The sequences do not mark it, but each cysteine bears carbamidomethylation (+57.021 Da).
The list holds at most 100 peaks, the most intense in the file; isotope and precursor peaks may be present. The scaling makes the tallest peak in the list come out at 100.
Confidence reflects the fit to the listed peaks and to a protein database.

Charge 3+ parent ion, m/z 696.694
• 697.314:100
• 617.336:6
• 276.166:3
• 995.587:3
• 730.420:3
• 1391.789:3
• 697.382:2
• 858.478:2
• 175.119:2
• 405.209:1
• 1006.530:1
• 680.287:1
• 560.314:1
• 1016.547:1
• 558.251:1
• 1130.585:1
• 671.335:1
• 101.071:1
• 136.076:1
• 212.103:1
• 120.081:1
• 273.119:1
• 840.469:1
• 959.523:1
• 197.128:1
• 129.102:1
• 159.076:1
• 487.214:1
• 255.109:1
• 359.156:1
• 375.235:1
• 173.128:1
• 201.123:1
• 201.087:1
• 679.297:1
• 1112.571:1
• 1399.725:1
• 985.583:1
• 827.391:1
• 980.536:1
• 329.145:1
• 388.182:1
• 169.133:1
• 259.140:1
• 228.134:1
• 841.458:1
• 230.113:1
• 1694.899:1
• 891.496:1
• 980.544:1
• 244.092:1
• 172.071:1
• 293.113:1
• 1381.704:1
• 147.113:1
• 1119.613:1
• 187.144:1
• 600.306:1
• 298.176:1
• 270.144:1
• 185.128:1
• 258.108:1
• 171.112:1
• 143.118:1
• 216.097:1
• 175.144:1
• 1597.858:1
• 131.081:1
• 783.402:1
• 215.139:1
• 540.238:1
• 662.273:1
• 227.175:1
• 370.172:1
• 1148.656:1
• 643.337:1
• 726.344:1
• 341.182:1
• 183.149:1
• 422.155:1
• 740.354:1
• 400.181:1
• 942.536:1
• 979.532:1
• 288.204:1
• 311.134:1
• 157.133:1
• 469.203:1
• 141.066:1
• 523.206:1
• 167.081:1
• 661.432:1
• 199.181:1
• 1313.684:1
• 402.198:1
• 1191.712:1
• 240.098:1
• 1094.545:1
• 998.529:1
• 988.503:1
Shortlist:
1) ASAEQALSSLNGTQLGGQSIR, probability 99%
Elemental formula: C85H146N28O33; Monoisotopic mass: 2087.0607 Da; Cleavages seen: 16 of 20; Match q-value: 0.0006; From protein: Polyadenylate-binding protein RBP45 (LOC104242357, A0A1U7Y194); Position in protein: 328-348; Precursor neutral mass: 2087.060 Da; Order not fixed by the main ion series: A1-S2, S8-L10, G17-Q18
Assigned peaks: 175.119 = y1, 288.204 = y2, 375.235 = y3, 560.314 = y5, 617.336 = y6, 730.420 = y7, 858.478 = y8, 959.523 = y9, 1016.547 = y10, 1130.585 = y11, 159.076 = b2, 230.113 = b3, 359.156 = b4, 487.214 = b5, 558.251 = b6, 671.335 = b7, 600.306 = y6-NH3, 840.469 = y8-H2O, 841.458 = y8-NH3, 998.529 = y10-H2O, 1112.571 = y11-H2O, 1313.684 = y13-NH3, 1399.725 = y14-H2O, 141.066 = b2-H2O, 212.103 = b3-H2O, 469.203 = b5-H2O, 540.238 = b6-H2O, 740.354 = b8-H2O, 827.391 = b9-H2O, 131.081 = a2, 643.337 = a7, 143.118 = int LG-CO, 157.133 = int AL-CO, 171.112 = int LG, 172.071 = int NG, 173.128 = int LS-CO, 185.128 = int AL, 201.087 = int AE, 201.123 = int LS, 216.097 = int QS, 228.134 = int LN, 240.098 = int EQ-H2O, 255.109 = int NGT-H2O, 258.108 = int EQ, 273.119 = int NGT, 311.134 = int AEQ-H2O, 329.145 = int AEQ, 400.181 = int AEQA, 402.198 = int SSLN, 101.071 = immonium Q

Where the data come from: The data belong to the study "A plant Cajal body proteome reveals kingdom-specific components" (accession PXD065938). The sample originates from Nicotiana benthamiana. The sample: material: leaf nuclear fractions and isolated Cajal bodies; extract: fluorescence-activated sorted nuclei and particles, crosslink reversed; method: label-free, Orbitrap Exploris 480, top20 HCD; pooled peak list. Enzyme: trypsin. Fragment m/z values are singly charged equivalents where a charge could be assigned, and as recorded otherwise.